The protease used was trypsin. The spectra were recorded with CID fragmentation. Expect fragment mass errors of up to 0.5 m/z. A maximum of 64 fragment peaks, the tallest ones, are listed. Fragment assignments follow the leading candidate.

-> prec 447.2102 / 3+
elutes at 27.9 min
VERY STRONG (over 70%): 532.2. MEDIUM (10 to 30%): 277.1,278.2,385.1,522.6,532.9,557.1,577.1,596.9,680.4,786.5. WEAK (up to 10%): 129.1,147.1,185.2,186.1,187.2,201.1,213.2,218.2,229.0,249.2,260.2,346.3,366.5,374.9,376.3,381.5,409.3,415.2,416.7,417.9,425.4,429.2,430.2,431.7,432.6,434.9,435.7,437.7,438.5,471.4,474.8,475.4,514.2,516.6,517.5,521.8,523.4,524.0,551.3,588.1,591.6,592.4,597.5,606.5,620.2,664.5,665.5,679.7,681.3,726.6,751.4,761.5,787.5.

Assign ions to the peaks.
278.2 = y2 +MK, 374.9 = y6^2, 596.9 = y10^2, 277.1 = b2 +FE, 249.2 = a2, 532.2 = y9^2 or b9^2

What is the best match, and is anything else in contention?
FEDAEVQKDMK 98%

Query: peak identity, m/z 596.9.
That peak, m/z 596.9, is y10^2: the last 10 residues (EDAEVQKDMK), charge 2+.